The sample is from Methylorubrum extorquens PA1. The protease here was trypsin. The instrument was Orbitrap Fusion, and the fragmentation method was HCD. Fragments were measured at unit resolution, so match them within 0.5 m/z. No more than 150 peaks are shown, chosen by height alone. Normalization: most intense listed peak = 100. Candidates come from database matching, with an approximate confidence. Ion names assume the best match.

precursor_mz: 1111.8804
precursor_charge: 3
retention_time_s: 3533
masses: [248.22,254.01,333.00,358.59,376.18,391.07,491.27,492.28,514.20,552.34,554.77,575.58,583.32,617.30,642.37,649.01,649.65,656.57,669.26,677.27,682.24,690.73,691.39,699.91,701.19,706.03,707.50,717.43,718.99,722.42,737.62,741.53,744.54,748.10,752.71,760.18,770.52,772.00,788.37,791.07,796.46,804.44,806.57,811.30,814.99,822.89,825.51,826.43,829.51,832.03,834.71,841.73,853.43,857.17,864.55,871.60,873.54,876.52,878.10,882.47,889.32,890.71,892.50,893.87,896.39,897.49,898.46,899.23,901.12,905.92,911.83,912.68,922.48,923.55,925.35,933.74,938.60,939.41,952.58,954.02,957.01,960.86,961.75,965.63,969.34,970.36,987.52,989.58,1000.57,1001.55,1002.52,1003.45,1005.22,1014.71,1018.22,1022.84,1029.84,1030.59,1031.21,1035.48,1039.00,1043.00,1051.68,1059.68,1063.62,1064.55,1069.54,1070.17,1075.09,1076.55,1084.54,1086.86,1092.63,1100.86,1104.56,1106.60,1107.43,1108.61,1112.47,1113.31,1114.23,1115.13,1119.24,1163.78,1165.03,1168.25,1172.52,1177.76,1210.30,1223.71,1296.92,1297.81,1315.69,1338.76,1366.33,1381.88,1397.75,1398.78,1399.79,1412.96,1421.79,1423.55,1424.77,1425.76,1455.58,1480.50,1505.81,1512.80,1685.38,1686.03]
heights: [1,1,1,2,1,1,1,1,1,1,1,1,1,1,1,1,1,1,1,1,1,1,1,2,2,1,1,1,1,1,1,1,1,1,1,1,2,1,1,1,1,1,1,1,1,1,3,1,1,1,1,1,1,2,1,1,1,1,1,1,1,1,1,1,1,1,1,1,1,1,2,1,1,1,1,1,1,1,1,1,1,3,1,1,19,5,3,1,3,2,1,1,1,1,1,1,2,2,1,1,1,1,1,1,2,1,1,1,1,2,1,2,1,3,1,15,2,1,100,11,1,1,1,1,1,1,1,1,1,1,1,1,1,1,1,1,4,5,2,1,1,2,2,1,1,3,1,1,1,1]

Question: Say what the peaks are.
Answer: 248.22 -> y2, 376.18 -> y3, 491.27 -> y4, 741.53 -> y6, 989.58 -> y8, 1076.55 -> y9, 1397.75 -> y12, 1512.80 -> y13, 825.51 -> y14^2+, 642.37 -> b7, 1423.55 -> b14, 911.83 -> b17^2+, 969.34 -> b18^2+, 1029.84 -> b28^3+, 1063.62 -> b29^3+, 770.52 -> a8

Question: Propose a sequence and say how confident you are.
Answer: GVLGVTDRPNVSIDFNHDPHSSTFHLDQTK (0.99)

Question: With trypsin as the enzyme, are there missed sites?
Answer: No.

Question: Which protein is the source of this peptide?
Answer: Glyceraldehyde-3-phosphate dehydrogenase (gapA, A0A1P8QU99), residues 272 to 301 (not unique: other genes encoding it, 1).